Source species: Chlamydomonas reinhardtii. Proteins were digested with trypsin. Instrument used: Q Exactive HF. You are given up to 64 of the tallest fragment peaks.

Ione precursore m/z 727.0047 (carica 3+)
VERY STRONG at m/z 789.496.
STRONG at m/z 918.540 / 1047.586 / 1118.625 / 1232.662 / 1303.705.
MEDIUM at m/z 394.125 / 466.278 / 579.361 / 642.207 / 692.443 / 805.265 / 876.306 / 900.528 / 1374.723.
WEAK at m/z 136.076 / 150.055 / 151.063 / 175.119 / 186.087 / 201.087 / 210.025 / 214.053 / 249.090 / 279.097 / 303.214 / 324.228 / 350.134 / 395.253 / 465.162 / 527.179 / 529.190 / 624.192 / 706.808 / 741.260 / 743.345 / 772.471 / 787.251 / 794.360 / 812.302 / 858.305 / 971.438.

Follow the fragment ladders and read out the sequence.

For precursor m/z 727.0047 and charge 3+: neutral mass 2177.992 Da.

From the C-terminus, the y series, with water plus one proton (19.018) as its origin:
y1 175.119: +156.101 = R
y2 303.214: +128.095 = K
y3 466.278: +163.064 = Y
y4 579.361: +113.083 = L/I
y5 692.443: +113.082 = L/I
y6 789.496: +97.053 = P
y7 918.540: +129.044 = E
y8 1047.586: +129.046 = E
y9 1118.625: +71.039 = A
y10 1232.662: +114.037 = N
y11 1303.705: +71.043 = A
y12 1374.723: +71.018 = A
Delta mass, final y ion to intact peptide (MH+): 804.28 = unidentified residues

Beginning at a proton (1.007), read the b ions from the N-terminus:
b2 249.090: +248.083 = possibly M(+15.99) + T (order not shown)
b4 527.179: +278.089 = possibly D + Y, or F + M, or M + M(+15.99) (order not shown)
b5 642.207: +115.028 = D
b6 805.265: +163.058 = Y
b7 876.306: +71.041 = A

That gives [248.083][278.089]DYAANAEEPLLYKR; these steps do not settle the rest. Leu and Ile weigh the same, so both are written L.

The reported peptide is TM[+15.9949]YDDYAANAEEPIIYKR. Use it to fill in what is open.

Gap 248.083 -> TM[+15.9949] (248.083)
Gap 278.089 -> YD (278.090)
Whole peptide: calculated 2177.994 Da, measured 2177.992.

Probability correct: 99%
Assigned peaks:
789.50	y6+
1047.59	y8+
1303.71	y11+
918.54	y7+
1232.66	y10+
1118.63	y9+
579.36	y4+
876.31	b7+
466.28	y3+
394.13	YDD internal
900.53	y7-H2O+
805.27	b6+
692.44	y5+
1374.72	y12+
642.21	b5+
858.31	b7-H2O+
787.25	b6-H2O+
249.09	b2+
136.08	immonium Y
175.12	y1+
395.25	y6++
772.47	y6-NH3+
465.16	DDYA internal
186.09	AN internal
303.21	y2+
624.19	b5-H2O+
279.10	YD internal
324.23	PII internal
201.09	AE internal
350.13	DYA internal
527.18	b4+